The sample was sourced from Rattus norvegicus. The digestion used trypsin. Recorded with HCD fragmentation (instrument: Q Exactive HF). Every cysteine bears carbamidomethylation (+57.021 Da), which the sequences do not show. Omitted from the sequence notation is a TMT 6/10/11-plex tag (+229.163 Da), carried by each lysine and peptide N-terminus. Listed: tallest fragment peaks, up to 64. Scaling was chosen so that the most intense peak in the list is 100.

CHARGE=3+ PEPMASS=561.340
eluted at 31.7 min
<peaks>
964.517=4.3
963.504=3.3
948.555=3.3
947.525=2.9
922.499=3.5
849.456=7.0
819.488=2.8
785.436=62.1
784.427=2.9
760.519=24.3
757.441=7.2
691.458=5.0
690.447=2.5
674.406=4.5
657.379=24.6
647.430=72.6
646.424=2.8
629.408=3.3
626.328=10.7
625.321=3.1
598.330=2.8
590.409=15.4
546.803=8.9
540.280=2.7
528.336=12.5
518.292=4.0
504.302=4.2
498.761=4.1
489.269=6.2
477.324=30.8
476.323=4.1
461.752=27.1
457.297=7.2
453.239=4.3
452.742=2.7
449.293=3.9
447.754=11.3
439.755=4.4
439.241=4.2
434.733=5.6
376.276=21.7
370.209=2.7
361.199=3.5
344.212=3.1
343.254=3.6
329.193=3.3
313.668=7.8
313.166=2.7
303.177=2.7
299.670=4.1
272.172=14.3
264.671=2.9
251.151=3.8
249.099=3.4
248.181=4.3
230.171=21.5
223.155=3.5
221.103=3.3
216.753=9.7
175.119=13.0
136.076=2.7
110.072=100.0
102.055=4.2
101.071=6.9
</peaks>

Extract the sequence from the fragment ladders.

The uncharged mass of the precursor at m/z 561.340 (3+) is 1680.998 Da.

y series read C-terminus first; origin at water plus a proton (19.018):
y1 376.276: +357.258 = K(+229.16)
y2 477.324: +101.048 = T
y3 590.409: +113.085 = L/I
y4 647.430: +57.021 = G
y5 760.519: +113.089 = L/I
MH+ minus the last y ion: 921.49 = residues not identified by this step

Starting from a proton (1.007), the b series reads from the N-terminus:
b1 344.212: +343.205 = N with the terminal +229.16
b2 457.297: +113.085 = L/I
b3 528.336: +71.039 = A
b4 657.379: +129.043 = E
b5 785.436: +128.057 = Q
b6 922.499: +137.063 = H

The peptide assignment is NLAEQHLGLTK, for which the calculated mass is 1680.993 Da. The masses do not tell L from I, so that choice is not read from the ladders.

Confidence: near certain, 99%
Fragment assignments:
  101.071 Q immonium
  102.055 E immonium
  110.072 H immonium
  223.155 int. HL-CO
  230.171 tag ion
  251.151 int. HL
  344.212 b(1)
  376.276 y(1)
  449.293 y(6)^2+
  452.742 b(6)-H2O^2+
  453.239 b(6)-NH3^2+
  457.297 b(2)
  461.752 b(6)^2+
  477.324 y(2)
  518.292 b(7)^2+
  528.336 b(3)
  546.803 b(8)^2+
  590.409 y(3)
  647.430 y(4)
  657.379 b(4)
  757.441 a(5)
  760.519 y(5)
  785.436 b(5)
  922.499 b(6)